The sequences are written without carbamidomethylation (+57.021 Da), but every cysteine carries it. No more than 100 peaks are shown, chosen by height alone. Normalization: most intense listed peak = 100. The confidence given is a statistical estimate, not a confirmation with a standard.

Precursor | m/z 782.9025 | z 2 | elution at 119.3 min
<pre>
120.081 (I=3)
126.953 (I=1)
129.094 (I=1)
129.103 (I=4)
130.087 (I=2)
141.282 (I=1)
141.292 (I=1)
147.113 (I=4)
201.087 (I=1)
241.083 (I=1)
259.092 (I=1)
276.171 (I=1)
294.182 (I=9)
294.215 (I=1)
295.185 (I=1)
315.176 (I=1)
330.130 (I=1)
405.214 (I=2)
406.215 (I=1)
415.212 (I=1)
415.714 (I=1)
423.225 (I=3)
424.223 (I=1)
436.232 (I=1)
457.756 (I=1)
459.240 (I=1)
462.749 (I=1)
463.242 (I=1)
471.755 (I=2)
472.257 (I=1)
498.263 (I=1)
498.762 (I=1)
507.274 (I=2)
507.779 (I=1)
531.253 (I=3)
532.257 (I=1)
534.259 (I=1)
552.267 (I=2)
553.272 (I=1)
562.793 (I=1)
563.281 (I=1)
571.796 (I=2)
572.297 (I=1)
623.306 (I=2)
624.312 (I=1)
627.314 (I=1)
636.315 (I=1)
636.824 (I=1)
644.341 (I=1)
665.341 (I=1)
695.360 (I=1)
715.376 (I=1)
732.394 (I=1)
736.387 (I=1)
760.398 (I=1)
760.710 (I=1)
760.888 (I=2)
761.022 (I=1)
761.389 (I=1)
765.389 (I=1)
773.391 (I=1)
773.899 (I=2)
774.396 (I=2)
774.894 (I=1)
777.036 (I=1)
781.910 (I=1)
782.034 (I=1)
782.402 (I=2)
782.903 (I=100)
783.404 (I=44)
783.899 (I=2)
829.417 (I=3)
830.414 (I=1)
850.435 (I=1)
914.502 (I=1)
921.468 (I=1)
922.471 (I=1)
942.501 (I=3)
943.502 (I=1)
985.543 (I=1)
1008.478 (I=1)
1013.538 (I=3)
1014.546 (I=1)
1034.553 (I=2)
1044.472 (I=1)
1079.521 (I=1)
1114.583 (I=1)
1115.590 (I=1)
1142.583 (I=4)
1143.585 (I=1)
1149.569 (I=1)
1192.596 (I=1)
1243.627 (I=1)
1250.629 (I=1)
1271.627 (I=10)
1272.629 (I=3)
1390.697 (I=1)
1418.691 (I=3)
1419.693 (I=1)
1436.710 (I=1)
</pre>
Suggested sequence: TGRTDIANLAEEFK
Estimated probability: 99%
Close rivals: nothing close
Molecular formula: C67H109N19O24 | Observed mass: 1563.790 Da | Residues whose order the peaks leave open: T1-R3, T4-D5
Fragment ions:
mz,ion
120.081,immonium F
129.103,y1-H2O
130.087,y1-NH3
147.113,y1
201.087,int(AE)
241.083,int(EE-H2O)
259.092,int(EE)
276.171,y2-H2O
294.182,y2
295.185,y2 M+1
315.176,b3
330.130,int(AEE)
405.214,y3-H2O
406.215,y3-H2O M+1
415.212,b8^2+
415.714,b8^2+ M+1
423.225,y3
462.749,b9-H2O^2+
463.242,b9-NH3^2+
471.755,b9^2+
472.257,b9^2+ M+1
498.263,b10-H2O^2+
498.762,b10-NH3^2+
507.274,b10^2+
507.779,b10^2+ M+1
531.253,b5
532.257,b5 M+1
534.259,y4-H2O
552.267,y4
553.272,y4 M+1
562.793,b11-H2O^2+
563.281,b11-NH3^2+
571.796,b11^2+
572.297,b11^2+ M+1
623.306,y5
624.312,y5 M+1
627.314,b6-NH3
636.315,b12^2+
644.341,b6
695.360,y12-NH3^2+
715.376,b7
736.387,y6
773.899,precursor-H2O^2+
774.396,precursor-H2O^2+ M+1
774.894,precursor-H2O^2+ M+2
782.903,precursor^2+
783.404,precursor^2+ M+1
783.899,precursor^2+ M+2
829.417,b8
830.414,b8 M+1
850.435,y7
914.502,a9
921.468,y8
922.471,y8 M+1
942.501,b9
943.502,b9 M+1
985.543,a10
1013.538,b10
1014.546,b10 M+1
1034.553,y9
1114.583,a11
1115.590,a11 M+1
1142.583,b11
1143.585,b11 M+1
1243.627,a12
1250.629,y11
1271.627,b12
1272.629,b12 M+1
1390.697,a13
1418.691,b13
1419.693,b13 M+1

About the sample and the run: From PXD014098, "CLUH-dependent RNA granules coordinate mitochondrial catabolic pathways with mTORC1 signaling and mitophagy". This sample is of Mus musculus origin. Sample details: material: primary hepatocytes; genotype: liver-specific Cluh knockout. enzyme=trypsin. Precursors were fragmented using HCD; instrument: Q Exactive.